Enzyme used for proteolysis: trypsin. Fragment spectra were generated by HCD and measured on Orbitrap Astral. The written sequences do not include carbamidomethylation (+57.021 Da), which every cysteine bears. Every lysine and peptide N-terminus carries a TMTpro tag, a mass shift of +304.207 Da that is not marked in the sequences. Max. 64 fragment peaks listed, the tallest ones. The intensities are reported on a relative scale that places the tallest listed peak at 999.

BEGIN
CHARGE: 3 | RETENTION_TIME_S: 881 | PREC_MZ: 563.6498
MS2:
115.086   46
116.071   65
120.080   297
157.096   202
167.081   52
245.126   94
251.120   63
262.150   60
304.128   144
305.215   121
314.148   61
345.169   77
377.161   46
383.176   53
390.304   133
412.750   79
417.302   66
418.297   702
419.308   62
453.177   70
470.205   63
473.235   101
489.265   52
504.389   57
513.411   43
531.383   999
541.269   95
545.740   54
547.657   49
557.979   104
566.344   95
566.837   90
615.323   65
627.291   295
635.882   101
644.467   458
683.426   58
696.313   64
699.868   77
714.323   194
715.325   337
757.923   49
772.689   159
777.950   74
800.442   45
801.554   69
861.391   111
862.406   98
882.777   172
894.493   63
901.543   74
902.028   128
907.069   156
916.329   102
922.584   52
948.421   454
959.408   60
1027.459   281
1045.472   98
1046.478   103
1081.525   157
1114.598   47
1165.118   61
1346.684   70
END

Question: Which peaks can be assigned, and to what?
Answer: b2 531.383 | b1 418.297 | b3 644.467 | y8 948.421 | F immonium 120.080 | y5 627.291 | y9-H2O 1027.459 | y6 714.323 | a1 390.304 | whole tag 305.215 | y7 861.391 | parent-NH3 3+ 557.979 | y9 iso1 1046.478 | y9 1045.472 | y2-NH3 245.126 | internal SSFM 453.177 | y6-H2O 696.313 | y5 2+ 314.148 | y2 262.150

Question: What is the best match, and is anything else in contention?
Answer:
- ILLPSFSSFMSR	almost certain, 99%

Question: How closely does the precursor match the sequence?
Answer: The theoretical m/z is 563.6503, which gives an error of -1.0 ppm.

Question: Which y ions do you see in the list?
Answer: y2, y5, y6, y7, y8 and y9.

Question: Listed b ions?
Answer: b1, b2 and b3.

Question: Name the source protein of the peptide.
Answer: Guided entry of tail-anchored proteins factor 1 (GET1, O00258), residues 26 to 37.